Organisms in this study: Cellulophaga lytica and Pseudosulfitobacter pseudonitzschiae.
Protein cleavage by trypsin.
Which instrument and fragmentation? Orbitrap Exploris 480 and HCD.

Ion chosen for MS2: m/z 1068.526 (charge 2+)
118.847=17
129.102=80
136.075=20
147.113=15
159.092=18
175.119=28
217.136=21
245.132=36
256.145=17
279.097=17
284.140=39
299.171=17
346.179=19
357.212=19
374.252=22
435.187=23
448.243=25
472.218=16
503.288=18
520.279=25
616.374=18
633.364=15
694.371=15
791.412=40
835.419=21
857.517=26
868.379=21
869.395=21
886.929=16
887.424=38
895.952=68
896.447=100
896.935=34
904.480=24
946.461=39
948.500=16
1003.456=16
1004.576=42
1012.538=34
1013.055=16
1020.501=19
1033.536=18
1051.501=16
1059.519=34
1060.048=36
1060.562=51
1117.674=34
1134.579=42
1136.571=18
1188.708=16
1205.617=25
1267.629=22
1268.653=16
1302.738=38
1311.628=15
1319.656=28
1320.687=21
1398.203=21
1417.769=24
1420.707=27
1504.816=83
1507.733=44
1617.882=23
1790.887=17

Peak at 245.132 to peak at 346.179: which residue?
Subtraction gives 101.047, which matches the residue mass of threonine (T) (101.048).

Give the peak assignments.
mz,ion
147.113,y1 +K
791.412,y7
904.480,y8 +I
1033.536,y9 +E
1134.579,y10 +T
1205.617,y11 +A
1319.656,y12 +N
1420.707,y13 +T
1507.733,y14 +S
1790.887,y16 +PW
895.952,y16^2
946.461,y17^2 +T
245.132,b2 +MI
346.179,b3 +T
129.102,y1-H2O
886.929,y16-H2O^2
887.424,y16-NH3^2
217.136,a2
1059.519,prec-H2O^2
472.218,int(TPWS)
159.092,Imm-W
896.447,y16^2 iso1

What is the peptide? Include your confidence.
MITPWSTNATEITQNMGIK
How sure: firm, 99%

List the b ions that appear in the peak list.
b2 and b3.

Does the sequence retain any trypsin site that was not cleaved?
There are none.

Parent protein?
Phosphoribosylformylglycinamidine synthase (purL, F0RIM6, Cellulophaga lytica), residues 67 to 85.